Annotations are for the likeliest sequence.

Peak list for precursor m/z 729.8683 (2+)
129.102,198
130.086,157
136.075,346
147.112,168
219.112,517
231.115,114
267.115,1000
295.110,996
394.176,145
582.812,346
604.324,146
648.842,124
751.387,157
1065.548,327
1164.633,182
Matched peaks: {"129.102": "y1-H2O", "130.086": "y1-NH3", "136.075": "Y immonium", "147.112": "y1", "231.115": "internal MV", "267.115": "a2", "295.110": "b2", "394.176": "b3", "582.812": "y10^2", "604.324": "y5", "751.387": "y6", "1065.548": "y9"}
Peptide: YMVADKFSELQK - probable
PTMs: none
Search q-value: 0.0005
Order not fixed by the main ion series: Y1-M2, A4-K6, S8-Q11

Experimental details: Material from Xenopus laevis was analysed. The peptides come from proteins digested with trypsin. Data were collected on Q Exactive Plus.